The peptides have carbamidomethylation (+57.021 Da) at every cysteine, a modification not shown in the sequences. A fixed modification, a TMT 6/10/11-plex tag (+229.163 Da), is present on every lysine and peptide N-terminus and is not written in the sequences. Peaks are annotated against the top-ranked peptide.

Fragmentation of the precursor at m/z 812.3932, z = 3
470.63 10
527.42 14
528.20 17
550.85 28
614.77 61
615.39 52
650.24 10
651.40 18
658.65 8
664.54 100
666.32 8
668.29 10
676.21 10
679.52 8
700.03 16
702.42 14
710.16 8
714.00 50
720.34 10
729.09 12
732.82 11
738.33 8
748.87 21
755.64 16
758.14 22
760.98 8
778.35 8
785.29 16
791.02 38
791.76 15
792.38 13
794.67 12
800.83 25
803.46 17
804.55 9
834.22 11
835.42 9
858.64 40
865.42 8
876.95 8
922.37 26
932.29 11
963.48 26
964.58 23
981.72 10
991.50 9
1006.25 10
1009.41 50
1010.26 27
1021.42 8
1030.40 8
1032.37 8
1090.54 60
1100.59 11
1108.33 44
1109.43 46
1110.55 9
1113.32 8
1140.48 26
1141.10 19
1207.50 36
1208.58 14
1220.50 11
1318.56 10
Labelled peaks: y6 at 720.34, y8 +SD at 922.37, y9 +S at 1009.41, y10 +V at 1108.33, y11 +V at 1207.50, y12 2+ +Q at 668.29, b7 at 963.48, b8 +H at 1100.59, b8 2+ at 550.85, b9 2+ +Q at 614.77, b10 2+ +V at 664.54, b11 2+ +V at 714.00, b13 2+ +SS at 800.83, b14 2+ +D at 858.64, b15 2+ +F at 932.29, b17 2+ +NS at 1032.37, b19 2+ +DT at 1140.48, y12-NH3 at 1318.56, y9 13C at 1010.26, y11 13C at 1208.58
Proposed peptide: GILGYTEHQVVSSDFNSDTH
Estimated probability: 0.99
Other contenders: none
Chemical formula: C103[13C]4H160N27[15N]O37
Monoisotopic mass: 2434.1604 Da
Precursor mass error: -1.1 ppm
Explained intensity: 48%
Bonds covered: 11 of 19
Protein's organism: Homo sapiens
Termini: one end was not made by the enzyme

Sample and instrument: Origin (species): Homo sapiens. The sample: fraction: 2. Protein digestion was performed with trypsin. The mass spectrometer used was Orbitrap Fusion Lumos, with CID as the fragmentation method. Fragment m/z values are accurate only to about 0.5.